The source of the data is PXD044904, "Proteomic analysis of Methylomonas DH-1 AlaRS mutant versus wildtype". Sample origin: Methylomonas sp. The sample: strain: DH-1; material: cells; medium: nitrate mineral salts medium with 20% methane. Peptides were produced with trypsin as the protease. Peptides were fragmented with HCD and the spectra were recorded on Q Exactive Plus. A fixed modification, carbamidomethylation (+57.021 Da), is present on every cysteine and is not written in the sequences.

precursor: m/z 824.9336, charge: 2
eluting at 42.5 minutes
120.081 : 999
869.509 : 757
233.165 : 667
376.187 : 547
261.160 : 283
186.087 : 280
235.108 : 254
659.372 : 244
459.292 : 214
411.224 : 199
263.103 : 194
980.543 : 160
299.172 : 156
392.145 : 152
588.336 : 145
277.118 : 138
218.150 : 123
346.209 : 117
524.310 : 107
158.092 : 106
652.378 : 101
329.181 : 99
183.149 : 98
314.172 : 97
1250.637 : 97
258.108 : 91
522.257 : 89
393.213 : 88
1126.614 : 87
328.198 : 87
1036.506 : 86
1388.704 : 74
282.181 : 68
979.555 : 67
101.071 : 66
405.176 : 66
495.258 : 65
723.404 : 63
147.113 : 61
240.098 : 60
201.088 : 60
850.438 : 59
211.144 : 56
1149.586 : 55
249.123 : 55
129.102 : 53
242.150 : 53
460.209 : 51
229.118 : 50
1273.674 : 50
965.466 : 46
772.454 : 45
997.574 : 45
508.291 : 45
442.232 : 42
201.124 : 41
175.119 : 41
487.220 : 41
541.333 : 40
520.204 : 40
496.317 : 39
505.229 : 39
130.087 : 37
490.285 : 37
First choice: FLDFEQPIAELQAK
Chance of being right: 99%
Modifications: none; Calculated mass: 1647.8508 Da; Error: +1.1 ppm; Share of listed intensity explained: 82%; Bond coverage: 12 of 13; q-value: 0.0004; Order not fixed by the main ion series: F1-L2
Identified fragments: imm Q at 101.07 | imm F at 120.08 | y1-18 at 129.10 | y1-17 at 130.09 | y1 at 147.11 | int. PI-28 at 183.15 | int. AE at 201.09 | y2-17 at 201.12 | int. PI at 211.14 | y2 at 218.15 | int. LD at 229.12 | a2 at 233.17 | int. DF-28 at 235.11 | int. EQ-18 at 240.10 | int. LQ at 242.15 | int. FE-28 at 249.12 | int. EQ at 258.11 | b2 at 261.16 | int. DF at 263.10 | int. FE at 277.12 | int. PIA at 282.18 | int. IAE at 314.17 | y3-18 at 328.20 | y3-17 at 329.18 | y3 at 346.21 | b3 at 376.19 | int. DFE at 392.15 | int. FEQ at 405.18 | int. PIAE at 411.22 | int. AELQ at 442.23 | y4 at 459.29 | y9-18^2 at 490.29 | int. LDFE at 505.23 | int. DFEQ at 520.20 | int. PIAEL at 524.31 | y5 at 588.34 | y6 at 659.37 | y7 at 772.45 | y8 at 869.51 | y9-18 at 979.56 | y9-17 at 980.54 | y9 at 997.57 | y10 at 1126.61 | y11 at 1273.67 | y12 at 1388.70